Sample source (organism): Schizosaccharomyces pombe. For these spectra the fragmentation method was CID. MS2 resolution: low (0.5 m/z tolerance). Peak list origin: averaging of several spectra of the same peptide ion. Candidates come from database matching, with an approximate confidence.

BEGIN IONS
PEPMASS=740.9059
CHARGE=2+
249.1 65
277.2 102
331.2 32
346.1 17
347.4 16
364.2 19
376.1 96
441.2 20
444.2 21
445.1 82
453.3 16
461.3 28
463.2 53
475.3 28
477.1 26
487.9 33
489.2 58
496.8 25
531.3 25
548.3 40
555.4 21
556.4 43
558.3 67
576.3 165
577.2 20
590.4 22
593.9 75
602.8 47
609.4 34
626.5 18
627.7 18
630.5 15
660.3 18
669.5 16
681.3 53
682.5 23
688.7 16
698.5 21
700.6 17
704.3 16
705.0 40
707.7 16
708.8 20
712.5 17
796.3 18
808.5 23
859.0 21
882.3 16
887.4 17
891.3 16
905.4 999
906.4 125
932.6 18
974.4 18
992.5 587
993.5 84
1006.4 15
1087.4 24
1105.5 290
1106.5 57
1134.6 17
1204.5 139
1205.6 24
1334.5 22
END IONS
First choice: YLVLSPAFDGATVK
How sure: 99%
Modifications: none | Formula: C70H109N15O20 | Cleavages seen: 8 of 13 | From protein: Homoserine kinase (thr1, O43056)
Annotation: a(2) 249.1 | b(2) 277.2 | b(3) 376.1 | a(4) 461.3 | y(5) 475.3 | b(4) 489.2 | y(10)^2+ 496.8 | a(5) 548.3 | b(5)-H2O 558.3 | b(5) 576.3 | b(5) isotope 577.2 | y(6) 590.4 | y(12)^2+ 602.8 | y(8) 808.5 | y(9) 905.4 | y(9) isotope 906.4 | y(10) 992.5 | y(10) isotope 993.5 | y(11)-H2O 1087.4 | y(11) 1105.5 | y(12) 1204.5 | y(12) isotope 1205.6 | b(13) 1334.5